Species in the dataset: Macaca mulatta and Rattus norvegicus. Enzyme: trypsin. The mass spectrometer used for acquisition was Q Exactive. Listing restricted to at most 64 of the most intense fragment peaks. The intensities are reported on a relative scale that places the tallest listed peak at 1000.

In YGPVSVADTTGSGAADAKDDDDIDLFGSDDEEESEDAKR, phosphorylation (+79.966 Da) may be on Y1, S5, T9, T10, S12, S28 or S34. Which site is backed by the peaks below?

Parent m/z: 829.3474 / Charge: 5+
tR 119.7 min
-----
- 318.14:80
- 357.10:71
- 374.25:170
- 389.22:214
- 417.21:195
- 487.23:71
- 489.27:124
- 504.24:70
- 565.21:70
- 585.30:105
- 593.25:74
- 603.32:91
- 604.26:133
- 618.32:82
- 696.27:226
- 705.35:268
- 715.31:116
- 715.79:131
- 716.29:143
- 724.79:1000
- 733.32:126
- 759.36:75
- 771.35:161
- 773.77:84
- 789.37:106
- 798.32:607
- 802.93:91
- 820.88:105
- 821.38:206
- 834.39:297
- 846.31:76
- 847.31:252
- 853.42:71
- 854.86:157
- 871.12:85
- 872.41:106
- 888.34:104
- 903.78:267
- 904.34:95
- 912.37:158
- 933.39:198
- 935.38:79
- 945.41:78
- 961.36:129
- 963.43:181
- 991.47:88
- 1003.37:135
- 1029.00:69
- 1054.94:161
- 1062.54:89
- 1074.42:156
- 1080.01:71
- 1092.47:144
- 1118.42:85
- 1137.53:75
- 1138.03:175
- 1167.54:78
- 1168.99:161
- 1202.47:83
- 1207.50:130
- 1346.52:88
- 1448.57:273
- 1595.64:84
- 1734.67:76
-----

Checked against y6 at 705.35, y7 at 834.39 and y8 at 963.43: S28 fits, no fit for S34. The signal assigned to y14^2+ at 847.31, b22^2+ at 1054.94 and b24^2+ at 1168.99 is compatible with S28 and not with S12. S28 accounts for y14^2+ at 847.31, b22^2+ at 1054.94 and b24^2+ at 1168.99, which T10 cannot do. The site is S28, and the peptide is written YGPVSVADTTGSGAADAKDDDDIDLFGS(+79.97)DDEEESEDAKR.

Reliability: near certain, 99%
Ion assignments: 374.25 [y3] | 489.27 [y4] | 618.32 [y5] | 705.35 [y6] | 834.39 [y7] | 963.43 [y8] | 1092.47 [y9] | 1207.50 [y10] | 604.26 [y10^2+] | 773.77 [y13^2+] | 847.31 [y14^2+] | 565.21 [y14^3+] | 961.36 [y16^2+] | 318.14 [b3] | 417.21 [b4] | 504.24 [b5] | 603.32 [b6] | 789.37 [b8] | 991.47 [b10] | 1054.94 [b22^2+] | 1168.99 [b24^2+] | 945.41 [y8-H2O] | 696.27 [y12-H3PO4^2+] | 1448.57 [y13-H3PO4] | 724.79 [y13-H3PO4^2+] | 1595.64 [y14-H3PO4] | 798.32 [y14-H3PO4^2+] | 854.86 [y15-H3PO4^2+] | 912.37 [y16-H3PO4^2+] | 585.30 [b6-H2O] | 771.35 [b8-H2O] | 872.41 [b9-H2O] | 389.22 [a4]